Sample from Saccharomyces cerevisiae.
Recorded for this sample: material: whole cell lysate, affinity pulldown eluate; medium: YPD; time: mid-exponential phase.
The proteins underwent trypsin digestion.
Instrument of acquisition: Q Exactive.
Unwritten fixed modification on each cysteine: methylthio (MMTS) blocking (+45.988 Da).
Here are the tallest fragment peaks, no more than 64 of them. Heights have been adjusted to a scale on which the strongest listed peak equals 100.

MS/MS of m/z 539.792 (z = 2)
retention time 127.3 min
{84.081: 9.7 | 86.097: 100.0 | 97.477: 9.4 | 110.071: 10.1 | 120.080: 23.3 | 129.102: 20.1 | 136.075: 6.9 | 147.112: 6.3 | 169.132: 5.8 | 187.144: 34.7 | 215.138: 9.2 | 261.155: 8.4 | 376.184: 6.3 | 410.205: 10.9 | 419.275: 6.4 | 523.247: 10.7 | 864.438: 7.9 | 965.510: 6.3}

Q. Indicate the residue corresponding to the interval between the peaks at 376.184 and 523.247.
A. Observed difference: 147.063. Matching residue: phenylalanine (F). Residue mass: 147.068.

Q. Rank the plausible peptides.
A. LTIDLFDNK, probability 0.99

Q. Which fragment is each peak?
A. {"84.081": "immonium K-NH3", "86.097": "immonium L/I", "120.080": "immonium F", "129.102": "y1-H2O", "147.112": "y1", "187.144": "a2", "215.138": "b2", "261.155": "y2", "376.184": "y3", "523.247": "y4", "864.438": "y7", "965.510": "y8"}

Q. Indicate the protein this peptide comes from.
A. ATP-dependent DNA helicase II subunit 1 (YKU70, P32807), residues 192 to 200.

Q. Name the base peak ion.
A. Ion immonium L/I is the peak at m/z 86.097: the immonium ion of leucine or isoleucine.